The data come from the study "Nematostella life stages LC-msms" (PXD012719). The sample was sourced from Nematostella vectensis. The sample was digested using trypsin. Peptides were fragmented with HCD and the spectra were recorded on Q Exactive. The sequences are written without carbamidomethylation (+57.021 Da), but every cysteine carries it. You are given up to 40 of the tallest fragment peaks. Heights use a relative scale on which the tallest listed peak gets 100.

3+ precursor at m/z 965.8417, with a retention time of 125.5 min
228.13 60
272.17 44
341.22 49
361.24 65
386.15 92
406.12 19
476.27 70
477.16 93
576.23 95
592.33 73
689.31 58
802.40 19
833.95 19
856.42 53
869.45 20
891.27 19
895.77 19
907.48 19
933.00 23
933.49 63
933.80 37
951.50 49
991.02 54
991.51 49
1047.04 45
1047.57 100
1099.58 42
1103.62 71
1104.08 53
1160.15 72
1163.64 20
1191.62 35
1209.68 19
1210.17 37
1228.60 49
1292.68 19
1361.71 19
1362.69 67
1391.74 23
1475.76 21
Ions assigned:
- int QVL, 341.22
- b3+, 406.12
- b4+, 477.16
- b5+, 576.23
- b6+, 689.31
- b7+, 802.40
- y14++, 833.95
- b15++, 856.42
- y15++, 869.45
- y16++, 933.49
- y17++, 991.02
- y9+, 1047.57
- y21++, 1210.17
Leading candidate: (carb)-MACAVLLLDKAPTFHHM(ox)QVLVNTVK, probability 0.35
Observed mass: 2894.503 Da